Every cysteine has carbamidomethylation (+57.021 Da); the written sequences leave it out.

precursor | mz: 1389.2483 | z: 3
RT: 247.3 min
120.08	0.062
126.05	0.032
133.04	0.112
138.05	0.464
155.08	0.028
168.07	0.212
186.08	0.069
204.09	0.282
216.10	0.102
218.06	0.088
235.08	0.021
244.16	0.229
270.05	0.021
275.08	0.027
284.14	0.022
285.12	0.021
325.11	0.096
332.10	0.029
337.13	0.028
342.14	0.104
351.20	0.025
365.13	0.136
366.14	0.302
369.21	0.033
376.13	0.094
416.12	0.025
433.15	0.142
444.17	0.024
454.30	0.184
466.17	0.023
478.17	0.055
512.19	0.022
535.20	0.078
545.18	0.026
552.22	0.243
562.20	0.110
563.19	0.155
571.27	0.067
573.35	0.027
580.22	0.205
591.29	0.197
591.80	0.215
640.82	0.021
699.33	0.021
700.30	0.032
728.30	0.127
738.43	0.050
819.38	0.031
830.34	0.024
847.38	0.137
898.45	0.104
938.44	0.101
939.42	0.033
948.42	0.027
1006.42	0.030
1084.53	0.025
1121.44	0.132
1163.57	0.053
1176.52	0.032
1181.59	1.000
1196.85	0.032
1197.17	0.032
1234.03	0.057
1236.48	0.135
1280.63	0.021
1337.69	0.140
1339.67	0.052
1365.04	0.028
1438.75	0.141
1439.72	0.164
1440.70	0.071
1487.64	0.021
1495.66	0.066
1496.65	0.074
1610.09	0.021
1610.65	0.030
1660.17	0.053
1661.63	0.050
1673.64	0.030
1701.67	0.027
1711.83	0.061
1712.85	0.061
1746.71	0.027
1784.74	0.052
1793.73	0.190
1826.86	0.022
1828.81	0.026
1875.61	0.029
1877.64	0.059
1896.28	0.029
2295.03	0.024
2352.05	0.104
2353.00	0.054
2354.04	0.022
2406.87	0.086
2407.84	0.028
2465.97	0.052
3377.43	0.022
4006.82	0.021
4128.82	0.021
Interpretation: TNCGFPGITSDQCFDN[+0.9840]GCCFDSSVTGVPWCFHPLPK
Posterior probability: 75%
Could also be: TNCGFPGITSDQ[+0.9840]CFDNGCCFDSSVTGVPWCFHPLPK [10%]
Localization is not certain.
Protein: Trefoil factor 2 (TFF2, Q03403)
Protein positions: 40-75
Species: Homo sapiens
Observed mass: 4164.723 Da
Identified fragments (best match):
m/z 120.08: immonium F
m/z 133.04: immonium C(cam)
m/z 155.08: int. PG
m/z 216.10: b2
m/z 218.06: int. CG
m/z 244.16: y2
m/z 275.08: int. NC
m/z 284.14: int. PW
m/z 332.10: int. NCG
m/z 365.13: int. CGF
m/z 369.21: int. PGIT
m/z 376.13: b3
m/z 416.12: b4-NH3
m/z 433.15: b4
m/z 444.17: int. PWC
m/z 454.30: y4
m/z 552.22: a5
m/z 562.20: b5-H2O
m/z 563.19: b5-NH3
m/z 571.27: int. PGITSD
m/z 580.22: b5
m/z 591.29: y9++
m/z 591.80: y9++ isotope
m/z 640.82: y10++
m/z 728.30: int. PWCFH
m/z 738.43: y6
m/z 819.38: a8
m/z 830.34: b8-NH3
m/z 847.38: b8
m/z 898.45: y7
m/z 948.42: b9
m/z 1084.53: y8
m/z 1181.59: y9
m/z 1337.69: y11
m/z 1438.75: y12
m/z 1660.17: y28++
m/z 1784.74: y31-H2O++
m/z 1793.73: y31++
m/z 1826.86: y16

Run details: Origin (species): Homo sapiens. The digesting enzyme was trypsin. Fragment ions were generated by HCD.